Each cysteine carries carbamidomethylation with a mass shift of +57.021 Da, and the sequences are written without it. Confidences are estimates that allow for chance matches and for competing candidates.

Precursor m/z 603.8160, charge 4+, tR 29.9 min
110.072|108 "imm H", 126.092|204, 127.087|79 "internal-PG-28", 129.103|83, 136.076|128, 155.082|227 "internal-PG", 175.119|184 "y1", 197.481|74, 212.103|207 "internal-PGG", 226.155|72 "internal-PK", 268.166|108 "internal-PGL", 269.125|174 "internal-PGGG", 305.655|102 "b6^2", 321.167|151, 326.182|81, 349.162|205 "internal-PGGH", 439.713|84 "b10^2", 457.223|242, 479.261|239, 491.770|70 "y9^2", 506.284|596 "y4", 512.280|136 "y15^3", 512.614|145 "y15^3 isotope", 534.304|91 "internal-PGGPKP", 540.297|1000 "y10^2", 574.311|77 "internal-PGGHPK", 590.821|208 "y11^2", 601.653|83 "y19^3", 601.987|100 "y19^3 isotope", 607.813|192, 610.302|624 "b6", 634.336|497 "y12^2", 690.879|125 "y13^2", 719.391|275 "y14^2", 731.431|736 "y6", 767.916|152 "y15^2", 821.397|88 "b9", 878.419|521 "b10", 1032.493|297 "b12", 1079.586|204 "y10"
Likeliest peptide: [Acetyl]-MPGGPKPGGGPGLSTPGGHPKPPHR
Estimated confidence: 0.99
Competing matches: none
Modifications: acetylation on the N-terminus; Monoisotopic mass: 2411.2281 Da; Error: +2.8 ppm; Explained intensity: 84%; Cleavages seen: 12 of 24; Protein: Splicing factor, proline- and glutamine-rich (SFPQ, P23246); Protein positions: 212-236; Species: Homo sapiens; Measured neutral mass: 2411.235 Da; Residues the ladder does not order: M1-K6, P7-G9, G17-H19, P20-K21, P22-H24

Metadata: The origin of the sample is Homo sapiens. Experimental condition: strain: HEK293; material: cells; fraction: 01. The digestion used trypsin. Ions fragmented via HCD.